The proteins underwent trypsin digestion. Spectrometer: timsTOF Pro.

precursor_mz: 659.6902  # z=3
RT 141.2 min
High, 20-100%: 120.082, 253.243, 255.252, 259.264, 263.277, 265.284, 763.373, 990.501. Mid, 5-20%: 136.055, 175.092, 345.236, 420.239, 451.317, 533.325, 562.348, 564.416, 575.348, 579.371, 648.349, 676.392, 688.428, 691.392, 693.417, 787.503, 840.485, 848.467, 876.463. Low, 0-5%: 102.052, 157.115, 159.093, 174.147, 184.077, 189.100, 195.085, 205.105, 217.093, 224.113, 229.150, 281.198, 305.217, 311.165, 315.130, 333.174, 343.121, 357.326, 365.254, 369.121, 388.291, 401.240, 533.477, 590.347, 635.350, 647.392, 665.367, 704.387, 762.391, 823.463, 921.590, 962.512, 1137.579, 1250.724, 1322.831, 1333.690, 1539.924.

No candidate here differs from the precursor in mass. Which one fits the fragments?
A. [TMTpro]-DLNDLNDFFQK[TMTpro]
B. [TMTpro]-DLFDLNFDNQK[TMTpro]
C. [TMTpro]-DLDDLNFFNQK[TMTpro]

The answer is C. The b and y ion matches total 5 for A, 5 for B and 11 for C.

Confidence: 99%
Annotation: 120.082 Imm-F, 763.373 b4, 990.501 b6, 451.317 y1, 648.349 b3, 876.463 b5, 676.392 y3-NH3, 693.417 y3, 579.371 y2, 533.325 b2, 562.348 y2-NH3, 840.485 y4, 420.239 b1, 848.467 a5, 962.512 a6, 1137.579 b7, 823.463 y4-NH3